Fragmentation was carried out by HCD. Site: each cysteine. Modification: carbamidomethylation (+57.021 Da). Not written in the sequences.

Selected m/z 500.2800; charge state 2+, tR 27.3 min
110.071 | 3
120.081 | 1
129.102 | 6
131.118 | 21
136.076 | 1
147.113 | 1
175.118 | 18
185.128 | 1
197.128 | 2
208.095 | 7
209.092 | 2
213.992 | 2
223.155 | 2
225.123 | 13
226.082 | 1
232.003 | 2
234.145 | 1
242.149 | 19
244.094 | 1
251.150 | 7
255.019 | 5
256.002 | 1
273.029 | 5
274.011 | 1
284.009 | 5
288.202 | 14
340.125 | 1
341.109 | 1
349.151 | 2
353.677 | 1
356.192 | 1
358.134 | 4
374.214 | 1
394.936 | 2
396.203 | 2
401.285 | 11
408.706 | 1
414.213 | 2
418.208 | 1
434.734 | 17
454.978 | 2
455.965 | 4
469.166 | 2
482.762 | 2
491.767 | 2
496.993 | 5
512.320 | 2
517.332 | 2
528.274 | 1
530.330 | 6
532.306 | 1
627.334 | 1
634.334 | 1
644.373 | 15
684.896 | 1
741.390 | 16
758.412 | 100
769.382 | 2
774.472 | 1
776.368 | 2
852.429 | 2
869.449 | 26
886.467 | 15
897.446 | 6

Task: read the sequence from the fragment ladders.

Precursor m/z 500.2800 at 2+ works out to 998.545 Da neutral mass.

Take water plus a proton (19.018) as the start and read the y series from the C-terminus:
y1 175.118: +156.100 = R
y2 288.202: +113.084 = L/I
y3 401.285: +113.083 = L/I
y4 530.330: +129.045 = E
y5 644.373: +114.043 = N
y6 758.412: +114.039 = N
y7 886.467: +128.055 = Q
From the last y ion up to MH+: 113.09 = L/I

Starting from a proton (1.007), the b series reads from the N-terminus:
b2 242.149: +241.142 = tentatively L/I + Q, order unknown
b3 356.192: +114.043 = N

Record: peptide LQNNELLR, matched; mass 998.551 Da, calculated. The steps do not tell L from I, so the letters chosen there are not shown by the ladders.

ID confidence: almost certain
Assignments:
175.12	y1
288.20	y2
401.29	y3
530.33	y4
644.37	y5
758.41	y6
886.47	y7
242.15	b2
356.19	b3
512.32	y4-H2O
741.39	y6-NH3
869.45	y7-NH3
434.73	y7-H2O^2+
225.12	b2-NH3
491.77	parent-NH3^2+
226.08	int NE-H2O
244.09	int NE
340.13	int NNE-H2O
358.13	int NNE